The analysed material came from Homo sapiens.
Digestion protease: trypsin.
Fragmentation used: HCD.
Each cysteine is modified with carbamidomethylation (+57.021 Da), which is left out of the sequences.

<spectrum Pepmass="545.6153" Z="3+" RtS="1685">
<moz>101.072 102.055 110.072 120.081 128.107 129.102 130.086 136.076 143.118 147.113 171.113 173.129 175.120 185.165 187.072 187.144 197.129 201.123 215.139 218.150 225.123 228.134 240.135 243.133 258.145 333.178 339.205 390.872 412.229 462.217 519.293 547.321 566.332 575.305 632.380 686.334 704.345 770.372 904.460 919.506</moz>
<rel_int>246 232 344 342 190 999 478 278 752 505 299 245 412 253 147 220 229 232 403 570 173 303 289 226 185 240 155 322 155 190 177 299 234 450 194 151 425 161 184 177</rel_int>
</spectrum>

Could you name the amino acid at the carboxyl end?
K = lysine.

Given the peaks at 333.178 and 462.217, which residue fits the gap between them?
Peak-to-peak difference 129.039; matches glutamate (E), residue mass 129.043.

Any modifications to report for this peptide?
Yes - oxidation on M6.

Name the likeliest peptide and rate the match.
EKVQVM(ox)SLELEDAK
Est. probability: 0.99

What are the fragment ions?
101.072 = imm Q | 102.055 = a1 | 129.102 = y1-H2O | 130.086 = y1-NH3 | 147.113 = y1 | 201.123 = y2-NH3 | 218.150 = y2 | 240.135 = b2-H2O | 258.145 = b2 | 333.178 = y3 | 339.205 = b3-H2O | 462.217 = y4 | 566.332 = b5-H2O | 575.305 = y5 | 686.334 = y6-H2O | 704.345 = y6 | 904.460 = y8